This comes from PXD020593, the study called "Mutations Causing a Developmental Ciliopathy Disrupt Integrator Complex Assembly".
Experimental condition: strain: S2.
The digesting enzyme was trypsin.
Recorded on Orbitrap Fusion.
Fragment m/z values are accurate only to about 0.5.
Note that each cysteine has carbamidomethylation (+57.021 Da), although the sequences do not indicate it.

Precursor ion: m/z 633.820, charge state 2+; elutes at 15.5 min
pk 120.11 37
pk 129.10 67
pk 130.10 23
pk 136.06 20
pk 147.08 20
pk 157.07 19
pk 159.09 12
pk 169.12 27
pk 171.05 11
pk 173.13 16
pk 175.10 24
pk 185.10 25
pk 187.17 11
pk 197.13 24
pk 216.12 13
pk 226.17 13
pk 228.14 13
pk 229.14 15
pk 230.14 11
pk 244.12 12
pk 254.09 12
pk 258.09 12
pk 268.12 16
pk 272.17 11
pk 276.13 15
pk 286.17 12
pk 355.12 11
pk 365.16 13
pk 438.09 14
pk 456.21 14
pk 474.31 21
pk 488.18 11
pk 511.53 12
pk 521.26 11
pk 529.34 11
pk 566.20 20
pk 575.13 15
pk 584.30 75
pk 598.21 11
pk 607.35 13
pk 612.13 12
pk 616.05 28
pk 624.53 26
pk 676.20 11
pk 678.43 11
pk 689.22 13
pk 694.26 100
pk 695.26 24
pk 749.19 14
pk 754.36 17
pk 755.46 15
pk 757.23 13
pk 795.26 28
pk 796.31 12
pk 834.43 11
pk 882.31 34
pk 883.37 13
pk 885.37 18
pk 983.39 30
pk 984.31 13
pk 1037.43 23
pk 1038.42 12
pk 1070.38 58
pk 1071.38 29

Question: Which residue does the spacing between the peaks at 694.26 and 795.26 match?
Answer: Observed 101.00, residue mass 101.05, matched to threonine (T).

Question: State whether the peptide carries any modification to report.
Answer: Modifications to report: none.

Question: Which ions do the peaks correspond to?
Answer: 120.11 [immonium F], 157.07 [y1-H2O], 169.12 [a2], 175.10 [y1], 197.13 [b2], 258.09 [y2-H2O], 276.13 [y2], 584.30 [y11 2+], 694.26 [y6], 695.26 [y6 isotope], 757.23 [b8], 795.26 [y7], 796.31 [y7 isotope], 882.31 [y8], 883.37 [y8 isotope], 983.39 [y9], 984.31 [y9 isotope], 1070.38 [y10], 1071.38 [y10 isotope]

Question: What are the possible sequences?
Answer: {"VPSTSTPSFSTR": 0.99}

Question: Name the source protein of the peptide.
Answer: 205 kDa microtubule-associated protein (Map205, P23226, Drosophila melanogaster), residues 1002 to 1013.

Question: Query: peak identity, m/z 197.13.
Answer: m/z 197.13, ion b2, the first 2 residues (VP), charge 1+.

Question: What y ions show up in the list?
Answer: y1, y2, y6, y7, y8, y9, y10 and y11.